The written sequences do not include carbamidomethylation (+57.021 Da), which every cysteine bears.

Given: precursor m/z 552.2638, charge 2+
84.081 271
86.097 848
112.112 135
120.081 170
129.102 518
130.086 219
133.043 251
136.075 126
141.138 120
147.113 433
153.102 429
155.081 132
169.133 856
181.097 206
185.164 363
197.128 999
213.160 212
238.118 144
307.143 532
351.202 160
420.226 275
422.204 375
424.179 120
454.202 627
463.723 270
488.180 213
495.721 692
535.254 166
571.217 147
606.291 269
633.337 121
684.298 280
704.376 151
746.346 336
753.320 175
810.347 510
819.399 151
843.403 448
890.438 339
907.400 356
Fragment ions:
ion	m/z
y1 +K	147.11
y2 +C	307.14
y3 +I	420.23
y4 +D	535.25
y5 +A	606.29
y6 +M[Oxidation]	753.32
y7 +G	810.35
y8 +P	907.40
y8++	454.20
b2 +[Delta:H(2)C(2)]-LG	197.13
b4 +PG	351.20
b7 +M[Oxidation]AD	684.30
y1-H2O	129.10
y1-NH3	130.09
y7-CH4SO	746.35
y8-CH4SO	843.40
y8-CH4SO++	422.20
a1	112.11
a2	169.13
internal GP	155.08
internal PGM[Oxidation]AD	488.18
Imm-K-NH3	84.08
Imm-L/I	86.10
Imm-C(cam)	133.04
Candidate sequences:
#1 [Delta:H(2)C(2)]-LGPGM[Oxidation]ADICK 80%
Neutral mass: 1102.513 Da

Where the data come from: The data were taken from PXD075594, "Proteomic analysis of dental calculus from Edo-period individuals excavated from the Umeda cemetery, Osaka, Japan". The biological source of the sample is Homo sapiens. Sample conditions: material: dental calculus (archaeological). Proteins were digested with trypsin. Instrument: Q Exactive Plus; fragmentation: HCD.